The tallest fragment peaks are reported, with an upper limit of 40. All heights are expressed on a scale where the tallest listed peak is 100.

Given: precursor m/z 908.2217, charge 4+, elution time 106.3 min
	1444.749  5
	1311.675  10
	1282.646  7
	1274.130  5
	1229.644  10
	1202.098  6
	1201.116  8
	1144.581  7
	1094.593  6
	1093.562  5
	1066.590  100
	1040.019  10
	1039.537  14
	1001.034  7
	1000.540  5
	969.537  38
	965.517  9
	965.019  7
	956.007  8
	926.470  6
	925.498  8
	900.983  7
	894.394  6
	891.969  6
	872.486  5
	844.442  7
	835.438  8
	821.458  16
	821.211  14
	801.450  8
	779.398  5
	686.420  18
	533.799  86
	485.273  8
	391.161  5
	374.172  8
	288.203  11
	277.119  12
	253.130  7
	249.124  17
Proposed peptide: EFPIPDPLREHITAALQAGETNYPPADGVLELR (90%)
Mods: none | Formula: C163H253N43O51 | Cleavages seen: 15 of 32 | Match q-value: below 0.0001 | Protein match: Aminotransferase, class I (MXAN_0531, Q1DEX3) | Protein positions: 60-92 | Protein's organism: Myxococcus xanthus | Measured neutral mass: 3628.858 Da | Order not fixed by the main ion series: E1-F2, I4-I12, T13-A15, G19-E20, T21-N22, G28-E31, L32-R33
Ions assigned:
	1444.749  5 b12
	1311.675  10 none
	1282.646  7 b23++
	1274.130  5 b23-NH3++
	1229.644  10 y11
	1202.098  6 none
	1201.116  8 b22++
	1144.581  7 none
	1094.593  6 none
	1093.562  5 b20++
	1066.590  100 y10
	1040.019  10 none
	1039.537  14 none
	1001.034  7 b18++ isotope
	1000.540  5 b18++
	969.537  38 y9
	965.517  9 b17++ isotope
	965.019  7 b17++
	956.007  8 b17-H2O++
	926.470  6 none
	925.498  8 none
	900.983  7 b16++
	894.394  6 none
	891.969  6 b16-H2O++
	872.486  5 y8
	844.442  7 b15++
	835.438  8 b15-H2O++
	821.458  16 none
	821.211  14 none
	801.450  8 y7
	779.398  5 none
	686.420  18 y6
	533.799  86 y10++
	485.273  8 y9++
	391.161  5 none
	374.172  8 b3
	288.203  11 y2
	277.119  12 b2
	253.130  7 none
	249.124  17 a2

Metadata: Sample species: Myxococcus xanthus DK 1622. Experimental condition: strain: DK1622 derivative. enzyme=trypsin. The instrument used was Q Exactive.